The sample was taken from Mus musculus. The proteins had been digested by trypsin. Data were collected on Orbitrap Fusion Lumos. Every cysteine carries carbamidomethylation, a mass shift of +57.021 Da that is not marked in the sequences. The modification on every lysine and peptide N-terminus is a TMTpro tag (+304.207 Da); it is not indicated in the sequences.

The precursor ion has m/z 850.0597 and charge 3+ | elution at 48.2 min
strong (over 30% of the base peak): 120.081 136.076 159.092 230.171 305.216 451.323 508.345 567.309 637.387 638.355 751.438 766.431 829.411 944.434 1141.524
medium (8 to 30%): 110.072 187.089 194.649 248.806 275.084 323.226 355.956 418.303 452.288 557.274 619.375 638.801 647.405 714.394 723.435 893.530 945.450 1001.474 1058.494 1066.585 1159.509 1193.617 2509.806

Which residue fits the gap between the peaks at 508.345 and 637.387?
The spacing comes out at 129.042. That corresponds to glutamate (E), residue mass 129.043.

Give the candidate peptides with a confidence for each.
FDFDDGGTYCGGWEEGK
Confidence: near certain, 99%

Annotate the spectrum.
- 508.345: y2
- 159.092: imm W
- 136.076: imm Y
- 637.387: y3
- 451.323: y1
- 567.309: b2
- 120.081: imm F
- 766.431: y4
- 829.411: b4
- 305.216: cleaved tag
- 1141.524: b8-H2O
- 944.434: b5
- 619.375: y3-H2O
- 275.084: internal CGG
- 1058.494: b7
- 1159.509: b8
- 1001.474: b6
- 452.288: b1
- 714.394: b3